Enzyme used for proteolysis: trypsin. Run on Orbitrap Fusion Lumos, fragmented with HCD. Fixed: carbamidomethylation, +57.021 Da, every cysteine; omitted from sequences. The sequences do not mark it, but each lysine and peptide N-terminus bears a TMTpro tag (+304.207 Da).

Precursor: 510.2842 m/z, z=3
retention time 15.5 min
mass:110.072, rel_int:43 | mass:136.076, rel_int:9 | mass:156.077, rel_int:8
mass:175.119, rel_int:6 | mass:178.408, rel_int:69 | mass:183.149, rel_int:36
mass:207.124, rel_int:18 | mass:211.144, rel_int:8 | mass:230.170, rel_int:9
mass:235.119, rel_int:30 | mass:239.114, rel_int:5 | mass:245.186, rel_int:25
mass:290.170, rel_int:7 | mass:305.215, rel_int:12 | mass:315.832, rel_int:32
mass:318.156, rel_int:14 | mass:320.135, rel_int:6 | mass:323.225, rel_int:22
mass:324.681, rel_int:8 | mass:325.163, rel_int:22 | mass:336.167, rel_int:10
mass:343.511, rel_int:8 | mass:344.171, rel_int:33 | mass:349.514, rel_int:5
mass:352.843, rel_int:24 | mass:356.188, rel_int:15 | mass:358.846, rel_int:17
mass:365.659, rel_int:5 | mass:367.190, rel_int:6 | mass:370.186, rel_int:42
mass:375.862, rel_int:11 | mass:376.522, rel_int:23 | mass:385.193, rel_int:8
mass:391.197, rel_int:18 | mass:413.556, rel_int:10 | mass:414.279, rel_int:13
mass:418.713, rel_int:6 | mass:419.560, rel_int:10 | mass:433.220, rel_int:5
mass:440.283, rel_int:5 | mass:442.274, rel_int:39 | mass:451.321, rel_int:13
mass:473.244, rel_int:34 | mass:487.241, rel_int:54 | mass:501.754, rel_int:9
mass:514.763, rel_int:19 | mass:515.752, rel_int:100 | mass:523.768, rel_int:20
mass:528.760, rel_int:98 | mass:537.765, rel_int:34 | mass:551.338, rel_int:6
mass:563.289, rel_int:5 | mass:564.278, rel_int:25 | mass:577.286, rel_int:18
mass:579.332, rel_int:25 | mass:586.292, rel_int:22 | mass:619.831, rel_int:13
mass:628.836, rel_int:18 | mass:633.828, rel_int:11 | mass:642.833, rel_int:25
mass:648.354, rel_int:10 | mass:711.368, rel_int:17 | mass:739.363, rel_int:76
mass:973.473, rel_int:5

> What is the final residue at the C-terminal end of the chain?
The residue is leucine or isoleucine (L/I).

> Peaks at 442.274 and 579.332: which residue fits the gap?
For a gap of 137.058, the match is histidine (H), with residue mass 137.059.

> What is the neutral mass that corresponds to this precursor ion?
1527.831 Da, where the mass equals 3 times (m/z − 1.00728).

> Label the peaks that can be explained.
y2 +LL (245.186) | b1 +H (442.274) | b2 +H (579.332) | b2^2 (290.170) | b3 +C (739.363) | b3^2 (370.186) | b4^2 +P (418.713) | b5 +H (973.473) | b5^2 (487.241) | b6^2 +T (537.765) | b7^2 +P (586.292) | b8^2 +I (642.833) | b6-H2O^2 (528.760) | b7-H2O^2 (577.286) | b8-H2O^2 (633.828) | a1 (414.279) | a2 (551.338) | a3 (711.368) | internal PI-CO (183.149) | internal PH-CO (207.124) | internal PI (211.144) | internal PH (235.119) | internal HT (239.114) | internal PHT-H2O (318.156) | internal PHT (336.167) | internal PHTP (433.220) | imm(H) (110.072) | intact tag (305.215)

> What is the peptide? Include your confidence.
  HHCPHTPILL | 0.99

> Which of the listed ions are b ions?
b1, b2, b3, b4, b5, b6, b7 and b8.